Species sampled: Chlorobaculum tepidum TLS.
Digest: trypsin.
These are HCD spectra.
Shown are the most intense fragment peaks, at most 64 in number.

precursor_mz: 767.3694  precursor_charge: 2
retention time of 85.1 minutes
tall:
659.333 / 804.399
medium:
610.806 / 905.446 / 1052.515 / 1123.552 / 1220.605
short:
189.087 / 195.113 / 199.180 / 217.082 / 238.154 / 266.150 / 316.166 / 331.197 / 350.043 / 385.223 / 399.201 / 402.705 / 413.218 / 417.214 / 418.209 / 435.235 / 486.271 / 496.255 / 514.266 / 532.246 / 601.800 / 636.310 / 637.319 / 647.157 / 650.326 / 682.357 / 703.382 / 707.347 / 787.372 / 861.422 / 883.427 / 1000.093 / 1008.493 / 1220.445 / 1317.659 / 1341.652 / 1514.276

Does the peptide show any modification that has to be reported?
No, nothing to report.

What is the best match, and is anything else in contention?
- SEPPAFTPASNPYR - confident

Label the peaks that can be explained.
189.09: a2; 195.11: PP internal; 217.08: b2; 266.15: PPA internal; 316.17: PAF internal; 402.71: y7^2; 413.22: PPAF internal; 417.21: PAFT internal; 418.21: y3-17; 435.24: y3; 514.27: PPAFT internal; 532.25: y4-17; 601.80: y11-18^2; 610.81: y11^2; 636.31: y5; 650.33: y12-18^2; 659.33: y12^2; 707.35: y6; 787.37: y7-17; 804.40: y7; 905.45: y8; 1052.52: y9; 1123.55: y10; 1220.61: y11; 1317.66: y12

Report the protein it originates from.
ABC-type export system, membrane fusion protein (CT0553, Q8KEX9), residues 30 to 43.

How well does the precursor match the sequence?
Against the calculated m/z of 767.3703, the error is -1.1 ppm.